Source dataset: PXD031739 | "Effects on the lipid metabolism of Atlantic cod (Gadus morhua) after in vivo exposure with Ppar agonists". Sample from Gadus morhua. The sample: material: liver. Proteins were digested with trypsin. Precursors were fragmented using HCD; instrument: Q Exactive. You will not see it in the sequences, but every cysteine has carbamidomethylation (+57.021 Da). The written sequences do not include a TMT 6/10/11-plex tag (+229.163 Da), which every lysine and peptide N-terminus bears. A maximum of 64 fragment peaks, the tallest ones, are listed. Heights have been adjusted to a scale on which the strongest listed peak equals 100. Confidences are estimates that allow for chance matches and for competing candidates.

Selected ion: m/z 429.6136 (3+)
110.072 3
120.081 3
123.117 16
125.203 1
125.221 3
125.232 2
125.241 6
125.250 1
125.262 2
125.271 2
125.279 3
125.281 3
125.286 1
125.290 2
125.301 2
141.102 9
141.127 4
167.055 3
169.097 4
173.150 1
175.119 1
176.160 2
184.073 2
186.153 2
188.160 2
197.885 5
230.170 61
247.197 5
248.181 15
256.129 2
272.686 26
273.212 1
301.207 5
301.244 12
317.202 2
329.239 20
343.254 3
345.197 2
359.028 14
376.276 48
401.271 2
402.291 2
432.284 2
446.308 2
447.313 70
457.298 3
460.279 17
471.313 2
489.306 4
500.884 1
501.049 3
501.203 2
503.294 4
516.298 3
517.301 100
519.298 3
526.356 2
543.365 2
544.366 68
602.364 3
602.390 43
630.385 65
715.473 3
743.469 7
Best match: VMGLLPAK [secure]
PTMs: only the fixed ones
Elemental formula: C54[13C]8H109N11[15N]2O13S
Theoretical neutral mass: 1285.8198 Da
Intensity explained: 79%
Bonds covered: 7 of 7
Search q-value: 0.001
Observed mass: 1285.819 Da
Residues the ladder does not order: none
Marked peaks:
* 517.301 = b3
* 447.313 = y2
* 544.366 = y3
* 630.385 = b4
* 230.170 = tag ion
* 376.276 = y1
* 602.390 = a4
* 272.686 = y3²⁺
* 329.239 = b1
* 460.279 = b2
* 301.244 = a1
* 141.102 = internal PA-CO
* 743.469 = b5
* 489.306 = a3
* 169.097 = internal PA
* 715.473 = a5
* 526.356 = y3-H2O
* 432.284 = a2